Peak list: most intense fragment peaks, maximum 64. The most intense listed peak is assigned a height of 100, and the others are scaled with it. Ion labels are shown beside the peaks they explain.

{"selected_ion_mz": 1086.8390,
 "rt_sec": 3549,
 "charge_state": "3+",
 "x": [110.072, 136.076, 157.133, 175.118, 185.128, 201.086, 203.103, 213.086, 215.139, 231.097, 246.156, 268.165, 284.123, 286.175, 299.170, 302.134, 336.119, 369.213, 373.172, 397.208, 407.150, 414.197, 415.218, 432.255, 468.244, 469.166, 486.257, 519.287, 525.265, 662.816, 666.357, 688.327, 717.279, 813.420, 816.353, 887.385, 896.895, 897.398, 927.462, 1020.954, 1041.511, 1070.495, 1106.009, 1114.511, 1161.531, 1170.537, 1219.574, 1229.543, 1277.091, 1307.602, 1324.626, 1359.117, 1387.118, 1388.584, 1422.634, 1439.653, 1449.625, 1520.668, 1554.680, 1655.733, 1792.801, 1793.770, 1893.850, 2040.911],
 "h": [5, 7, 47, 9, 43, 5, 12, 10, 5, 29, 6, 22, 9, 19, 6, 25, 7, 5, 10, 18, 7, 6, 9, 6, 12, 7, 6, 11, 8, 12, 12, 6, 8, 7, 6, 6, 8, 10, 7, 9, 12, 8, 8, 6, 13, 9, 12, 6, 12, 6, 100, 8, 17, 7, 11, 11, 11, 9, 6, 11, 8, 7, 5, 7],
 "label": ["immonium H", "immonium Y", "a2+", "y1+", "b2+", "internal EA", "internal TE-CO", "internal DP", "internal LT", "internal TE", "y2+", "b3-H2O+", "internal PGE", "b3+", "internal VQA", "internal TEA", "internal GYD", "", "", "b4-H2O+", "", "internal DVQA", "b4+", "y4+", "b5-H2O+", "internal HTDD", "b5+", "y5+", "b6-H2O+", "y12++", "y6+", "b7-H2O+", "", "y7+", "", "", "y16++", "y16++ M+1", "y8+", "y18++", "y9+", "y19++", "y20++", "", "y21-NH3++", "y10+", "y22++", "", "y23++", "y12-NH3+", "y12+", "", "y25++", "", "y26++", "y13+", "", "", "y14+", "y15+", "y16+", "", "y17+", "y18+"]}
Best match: ALTEAGYDVQAVFTHTDDPGENNFFSSVAR (high)
Modified residues: none
Elemental formula: C143H208N38O50
Theoretical neutral mass: 3257.4901 Da
Mass error: +1.5 ppm
Backbone bonds with an ion: 24 of 29
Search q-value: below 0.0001
Order not shown by the fragments: A1-L2, G6-Y7, V9-Q10, P19-G20, S27-V28

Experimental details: The proteins were cleaved with trypsin. Note that the data were acquired on Q Exactive with HCD fragmentation.